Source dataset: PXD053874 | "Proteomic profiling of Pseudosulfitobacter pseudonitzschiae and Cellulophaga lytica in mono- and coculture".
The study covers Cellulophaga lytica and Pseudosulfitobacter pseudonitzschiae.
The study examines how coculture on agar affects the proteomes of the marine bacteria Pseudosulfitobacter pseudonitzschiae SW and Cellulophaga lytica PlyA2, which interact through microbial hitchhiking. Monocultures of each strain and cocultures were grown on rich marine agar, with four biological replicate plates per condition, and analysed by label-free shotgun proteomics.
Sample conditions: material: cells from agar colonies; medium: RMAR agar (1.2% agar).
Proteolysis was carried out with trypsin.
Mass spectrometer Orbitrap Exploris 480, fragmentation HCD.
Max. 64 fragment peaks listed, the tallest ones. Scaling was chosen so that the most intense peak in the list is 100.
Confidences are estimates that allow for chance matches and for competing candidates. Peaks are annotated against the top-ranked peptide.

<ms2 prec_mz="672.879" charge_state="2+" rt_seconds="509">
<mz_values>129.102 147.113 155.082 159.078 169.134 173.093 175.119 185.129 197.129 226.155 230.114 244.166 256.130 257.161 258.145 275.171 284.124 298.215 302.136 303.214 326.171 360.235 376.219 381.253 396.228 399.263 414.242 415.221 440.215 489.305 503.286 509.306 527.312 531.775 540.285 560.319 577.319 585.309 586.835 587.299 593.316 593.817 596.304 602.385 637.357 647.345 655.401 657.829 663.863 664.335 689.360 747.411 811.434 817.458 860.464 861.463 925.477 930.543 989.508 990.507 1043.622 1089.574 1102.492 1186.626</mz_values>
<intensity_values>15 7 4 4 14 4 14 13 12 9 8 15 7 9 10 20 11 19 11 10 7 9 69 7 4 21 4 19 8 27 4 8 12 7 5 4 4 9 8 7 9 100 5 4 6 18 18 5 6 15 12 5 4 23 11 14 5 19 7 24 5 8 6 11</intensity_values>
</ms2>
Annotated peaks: b2-H2O at 155.082, b2 at 173.093, y1 at 175.119, b3-H2O at 284.124, b3 at 302.136, y2 at 303.214, y3-H2O at 414.242, b4 at 415.221, y4 at 560.319, b10-NH3 2+ at 577.319, y9 2+ at 586.835, y10 2+ at 637.357, p-H2O 2+ at 663.863, y5 at 689.360, y6 at 817.458, y7 at 930.543, y8 at 1043.622
Proposed peptide: ATEIIKEQEKR, 0.99
Molecular formula: C57H101N17O20
Calculated monoisotopic mass: 1343.7409 Da
Matched intensity: 21%
Bond coverage: 9 of 10
Source protein: Aminopeptidase N (Celly_0857, F0RD02)
Location: 708-718
Organism: Cellulophaga lytica
Measured neutral mass: 1343.743 Da
Looks chimeric with: SAPVENVATDGKR [z=2] - b2 at 159.078, b3 at 256.130, y3 at 360.235, y8 at 860.464, y9 at 989.508